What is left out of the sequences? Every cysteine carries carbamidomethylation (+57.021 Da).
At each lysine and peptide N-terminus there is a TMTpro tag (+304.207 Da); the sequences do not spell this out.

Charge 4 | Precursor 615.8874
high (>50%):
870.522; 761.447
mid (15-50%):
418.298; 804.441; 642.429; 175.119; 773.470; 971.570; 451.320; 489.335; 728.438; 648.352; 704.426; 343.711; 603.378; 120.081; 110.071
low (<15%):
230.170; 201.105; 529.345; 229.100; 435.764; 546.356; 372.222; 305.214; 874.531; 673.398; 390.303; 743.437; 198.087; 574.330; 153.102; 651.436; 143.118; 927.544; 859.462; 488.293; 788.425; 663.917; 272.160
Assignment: KFLETVELQISLK (confidence 0.90)
Modified residues: only the fixed ones
Backbone bonds with an ion: 4 of 12
Protein match: Large ribosomal subunit protein uL1 (RPL10A, P62906)
Location: 27-39
Order not shown by the fragments: K1-V6, L8-I10, S11-L12
Labelled peaks:
y1 451.320
y3 651.436
b6++ 663.917
b7++ 728.438
immonium F 120.081
intact tag 305.214

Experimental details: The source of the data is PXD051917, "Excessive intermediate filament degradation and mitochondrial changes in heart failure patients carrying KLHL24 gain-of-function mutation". This sample is of Homo sapiens origin. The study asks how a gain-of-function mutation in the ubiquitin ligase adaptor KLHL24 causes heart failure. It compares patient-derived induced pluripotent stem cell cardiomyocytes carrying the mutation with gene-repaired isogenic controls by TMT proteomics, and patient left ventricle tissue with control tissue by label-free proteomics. Protease used: trypsin. Fragmentation: HCD; instrument: Orbitrap Exploris 480.